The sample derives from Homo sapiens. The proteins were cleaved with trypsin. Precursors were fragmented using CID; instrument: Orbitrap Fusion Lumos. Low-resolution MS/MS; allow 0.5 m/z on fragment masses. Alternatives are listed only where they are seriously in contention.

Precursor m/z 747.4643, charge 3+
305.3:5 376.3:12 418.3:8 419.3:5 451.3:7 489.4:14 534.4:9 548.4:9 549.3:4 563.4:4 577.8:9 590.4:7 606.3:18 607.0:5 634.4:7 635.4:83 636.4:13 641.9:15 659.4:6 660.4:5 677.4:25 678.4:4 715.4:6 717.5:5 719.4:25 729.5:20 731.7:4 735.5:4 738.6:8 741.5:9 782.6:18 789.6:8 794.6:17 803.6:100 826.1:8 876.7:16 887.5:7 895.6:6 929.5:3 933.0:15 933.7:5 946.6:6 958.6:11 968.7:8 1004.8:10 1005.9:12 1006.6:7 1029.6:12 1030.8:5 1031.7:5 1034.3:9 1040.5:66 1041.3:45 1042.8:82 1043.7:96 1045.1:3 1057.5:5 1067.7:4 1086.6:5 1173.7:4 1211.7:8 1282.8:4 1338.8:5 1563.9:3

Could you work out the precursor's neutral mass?
Mass (neutral) 2239.371 Da, computed as (m/z − 1.00728) × 3.

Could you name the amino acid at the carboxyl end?
Lysine, K.

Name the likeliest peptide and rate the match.
[+304.2071]-AITSPLAAGSK[+304.2071]PSK[+304.2071]
Estimated confidence: 99%

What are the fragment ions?
451.3 = y1, 635.4 = y3, 1067.7 = y4, 534.4 = y4²⁺, 577.8 = y5²⁺, 1211.7 = y6, 606.3 = y6²⁺, 1282.8 = y7, 641.9 = y7²⁺, 1563.9 = y10, 782.6 = y10²⁺, 826.1 = y11²⁺, 876.7 = y12²⁺, 933.0 = y13²⁺, 376.3 = b1, 489.4 = b2, 590.4 = b3, 887.5 = b6, 958.6 = b7, 1029.6 = b8, 1086.6 = b9, 1173.7 = b10, 803.6 = b11²⁺, 895.6 = b13²⁺, 659.4 = b4-H2O, 794.6 = b11-H2O²⁺, 677.4 = b4 or y8²⁺, 741.5 = prec-H2O³⁺, 636.4 = y3 isotope, 1030.8 = b8 isotope